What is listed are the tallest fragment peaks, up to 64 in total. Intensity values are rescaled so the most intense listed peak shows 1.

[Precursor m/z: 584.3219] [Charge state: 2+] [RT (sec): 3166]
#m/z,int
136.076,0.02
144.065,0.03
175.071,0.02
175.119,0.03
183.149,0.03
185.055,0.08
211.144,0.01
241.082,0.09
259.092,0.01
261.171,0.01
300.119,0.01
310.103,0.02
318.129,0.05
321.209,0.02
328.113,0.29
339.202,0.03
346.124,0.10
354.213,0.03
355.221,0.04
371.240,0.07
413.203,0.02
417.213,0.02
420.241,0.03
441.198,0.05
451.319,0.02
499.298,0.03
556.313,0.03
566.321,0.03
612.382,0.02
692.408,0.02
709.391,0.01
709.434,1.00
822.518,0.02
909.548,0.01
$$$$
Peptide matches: {"(ac)-TDSIPLQPVR": "99%"}
Elemental formula: C51H86N14O17
Error: -0.2 ppm
Bonds covered: 8 of 9
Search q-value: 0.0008
Protein match: Probable phospholipid-transporting ATPase IIA (Atp9a, O70228)
Location: 2-11
Organism: Mus musculus
Peaks accounted for: [(144.065, "b1"), (175.119, "y1"), (183.149, "internal IP-CO"), (211.144, "internal IP"), (241.082, "b2-H2O"), (259.092, "b2"), (318.129, "a3"), (328.113, "b3-H2O"), (339.202, "internal PLQ"), (346.124, "b3"), (354.213, "y3-NH3"), (355.221, "y6++"), (371.240, "y3"), (413.203, "internal DSIP"), (441.198, "b4-H2O"), (499.298, "y4"), (612.382, "y5"), (692.408, "y6-NH3"), (709.434, "y6"), (822.518, "y7"), (909.548, "y8")]

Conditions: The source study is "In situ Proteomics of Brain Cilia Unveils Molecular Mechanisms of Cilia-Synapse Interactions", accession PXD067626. The sample derives from Mus musculus. Recorded for this sample: extract: streptavidin-enriched biotinylated proteins; fraction: fraction 2. Protease: trypsin. Which fragmentation method? HCD.